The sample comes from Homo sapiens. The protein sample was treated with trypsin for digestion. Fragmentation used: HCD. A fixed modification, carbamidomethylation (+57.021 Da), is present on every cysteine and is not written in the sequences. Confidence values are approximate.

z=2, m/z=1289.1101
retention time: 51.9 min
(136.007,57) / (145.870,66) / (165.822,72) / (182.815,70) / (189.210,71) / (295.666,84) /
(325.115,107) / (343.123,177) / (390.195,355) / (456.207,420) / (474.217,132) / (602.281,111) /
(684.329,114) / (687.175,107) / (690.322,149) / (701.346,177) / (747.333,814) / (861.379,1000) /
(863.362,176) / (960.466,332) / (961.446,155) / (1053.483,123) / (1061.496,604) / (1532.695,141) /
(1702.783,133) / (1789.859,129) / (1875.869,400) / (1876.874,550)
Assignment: GDSTLQVSSGLN(+0.98)ENLTVNGGGWNEK
Est. probability: 0.60
Also possible: GDSTLQVSSGLNEN(+0.98)LTVNGGGWNEK (prob. 0.35)
Too few site-determining ions to place the modification firmly.
Organism: Homo sapiens
Assignments (first sequence): 861.379 = y8 | 747.333 = y7 | 1061.496 = y10 | 1876.874 = y18 | 456.207 = b5-H2O | 390.195 = y3 | 960.466 = y9 | 343.123 = b4-H2O | 701.346 = b7 | 690.322 = y6 | 1532.695 = y14 | 1702.783 = y16 | 474.217 = b5 | 1789.859 = y17 | 684.329 = b7-NH3 | 602.281 = b6